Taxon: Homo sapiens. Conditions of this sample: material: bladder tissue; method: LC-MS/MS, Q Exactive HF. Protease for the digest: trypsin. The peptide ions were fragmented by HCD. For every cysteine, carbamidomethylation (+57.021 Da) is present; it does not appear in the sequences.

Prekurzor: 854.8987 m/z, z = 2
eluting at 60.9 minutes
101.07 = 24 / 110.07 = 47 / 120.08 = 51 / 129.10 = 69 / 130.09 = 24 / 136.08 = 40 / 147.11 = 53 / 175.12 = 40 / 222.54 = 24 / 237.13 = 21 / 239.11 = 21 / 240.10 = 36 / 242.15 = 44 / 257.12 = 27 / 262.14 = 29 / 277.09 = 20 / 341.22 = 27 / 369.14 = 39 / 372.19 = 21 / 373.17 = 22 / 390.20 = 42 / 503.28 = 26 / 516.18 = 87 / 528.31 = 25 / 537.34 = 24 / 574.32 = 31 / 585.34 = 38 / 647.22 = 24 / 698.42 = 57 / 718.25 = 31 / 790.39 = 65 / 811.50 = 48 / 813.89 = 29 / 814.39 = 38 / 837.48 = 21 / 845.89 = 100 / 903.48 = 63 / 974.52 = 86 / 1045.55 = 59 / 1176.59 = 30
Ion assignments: 147.11 -> y1 +K, 262.14 -> y2 +D, 390.20 -> y3 +Q, 503.28 -> y4 +I, 574.32 -> y5 +A, 790.39 -> y7 +TD, 903.48 -> y8 +L, 974.52 -> y9 +A, 1045.55 -> y10 +A, 1176.59 -> y11 +M, 257.12 -> b2 +QQ, 129.10 -> y1-H2O, 130.09 -> y1-NH3, 372.19 -> y3-H2O, 373.17 -> y3-NH3, 239.11 -> b2-H2O, 240.10 -> b2-NH3, 369.14 -> b3-NH3, 516.18 -> b4-NH3, 647.22 -> b5-NH3, 718.25 -> b6-NH3, 101.07 -> a1, 845.89 -> precursor-H2O++, 242.15 -> internal IQ, 277.09 -> internal EM[Oxidation]
Best candidate: QQEM[Oxidation]MAALTDAIQDK
Match confidence: 99%
Chemical formula: C69H117N19O27S2
Mass error: +1.2 ppm
Intensity explained: 67%
Taxon: Homo sapiens
Precursor neutral mass: 1707.783 Da
Residues the ladder does not order: E3-M4, T9-D10